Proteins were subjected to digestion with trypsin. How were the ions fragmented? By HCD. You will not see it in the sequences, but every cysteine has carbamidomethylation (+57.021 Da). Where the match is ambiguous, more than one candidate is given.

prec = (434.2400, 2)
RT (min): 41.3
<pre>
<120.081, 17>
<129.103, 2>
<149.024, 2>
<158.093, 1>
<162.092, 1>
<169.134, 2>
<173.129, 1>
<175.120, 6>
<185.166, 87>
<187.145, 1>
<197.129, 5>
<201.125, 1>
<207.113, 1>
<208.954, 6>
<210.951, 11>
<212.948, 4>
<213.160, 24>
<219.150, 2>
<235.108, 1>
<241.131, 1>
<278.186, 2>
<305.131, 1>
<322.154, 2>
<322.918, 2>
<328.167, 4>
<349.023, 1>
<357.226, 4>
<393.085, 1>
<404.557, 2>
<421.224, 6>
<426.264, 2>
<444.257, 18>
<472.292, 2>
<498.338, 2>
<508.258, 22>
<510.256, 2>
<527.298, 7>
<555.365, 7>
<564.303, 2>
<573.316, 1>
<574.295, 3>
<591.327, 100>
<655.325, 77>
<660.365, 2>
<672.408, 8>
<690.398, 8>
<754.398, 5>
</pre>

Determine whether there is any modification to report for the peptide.
Yes, the peptide has oxidation on M6.

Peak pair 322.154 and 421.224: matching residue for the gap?
The gap comes to 99.070. The residue that fits is valine (V), residue mass 99.068.

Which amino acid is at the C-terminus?
The residue is arginine (R).

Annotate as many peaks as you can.
- y1, 175.12
- y2, 322.15
- y3, 421.22
- y4, 508.26
- y5, 655.33
- y5(2+), 328.17
- y6, 754.40
- b2, 213.16
- y1-NH3, 158.09
- y2-NH3, 305.13
- y3-CH4SO, 357.23
- y4-CH4SO, 444.26
- y5-CH4SO, 591.33
- y6-CH4SO, 690.40
- a2, 185.17
- internal FS-CO, 207.11
- internal FS, 235.11
- imm(F), 120.08

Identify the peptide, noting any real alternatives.
LVFSVM[Oxidation]R
Conf.: good, 90%
Could also be: none